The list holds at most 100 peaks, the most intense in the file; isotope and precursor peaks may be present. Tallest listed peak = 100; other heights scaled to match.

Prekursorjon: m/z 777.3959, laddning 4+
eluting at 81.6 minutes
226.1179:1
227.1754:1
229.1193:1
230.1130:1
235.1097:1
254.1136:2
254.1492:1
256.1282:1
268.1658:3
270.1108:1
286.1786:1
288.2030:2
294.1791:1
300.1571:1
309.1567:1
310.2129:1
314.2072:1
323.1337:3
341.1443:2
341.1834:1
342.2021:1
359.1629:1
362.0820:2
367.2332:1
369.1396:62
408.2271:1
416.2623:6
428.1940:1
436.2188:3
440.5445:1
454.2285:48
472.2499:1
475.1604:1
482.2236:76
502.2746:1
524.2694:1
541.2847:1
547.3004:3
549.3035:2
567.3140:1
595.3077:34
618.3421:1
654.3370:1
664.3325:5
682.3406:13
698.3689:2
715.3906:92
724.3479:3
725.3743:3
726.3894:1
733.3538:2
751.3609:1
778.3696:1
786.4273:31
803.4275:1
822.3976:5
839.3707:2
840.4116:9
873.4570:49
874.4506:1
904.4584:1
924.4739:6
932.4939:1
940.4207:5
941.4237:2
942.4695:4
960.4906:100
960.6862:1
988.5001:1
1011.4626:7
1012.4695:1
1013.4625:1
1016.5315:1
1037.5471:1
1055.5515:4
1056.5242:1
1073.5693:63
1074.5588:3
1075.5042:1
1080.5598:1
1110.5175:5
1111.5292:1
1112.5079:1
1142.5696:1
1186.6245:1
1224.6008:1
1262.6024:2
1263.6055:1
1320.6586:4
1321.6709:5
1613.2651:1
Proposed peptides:
1. SDRIPGVDFSTSPAVVSAPIVATDAETEFK (prob. 90%)
Modified residues: none; Elemental formula: C137H216N34O48; Error: +1.2 ppm; Explained intensity: 8%; Source protein: Uncharacterized protein (SMACR_06292, A0A8S8ZWH9); Protein positions: 113-142; Species: Sordaria macrospora; Measured neutral mass: 3105.554 Da
Peak identities:
mz,ion
294.1791,y2
524.2694,y4
724.3479,y6
839.3707,y7
940.4207,y8
1011.4626,y9
1110.5175,y10
1320.6586,y12
359.1629,b3
472.2499,b4
840.4116,b8
1262.6024,b12
942.4695,b19^2
822.3976,b8-H2O
941.4237,y8 M+1
1012.4695,y9 M+1
1111.5292,y10 M+1
1263.6055,b12 M+1
1321.6709,y12 M+1

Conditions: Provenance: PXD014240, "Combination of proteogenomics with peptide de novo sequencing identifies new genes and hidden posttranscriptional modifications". The sample comes from Sordaria macrospora. Experimental condition: strain: R19027 (wild type); genotype: wild type; genome: PRJNA391581; material: mycelium; time: 7 days; medium: BMM liquid medium; method: trypsin digestion, pH 8. The peptides come from proteins digested with trypsin.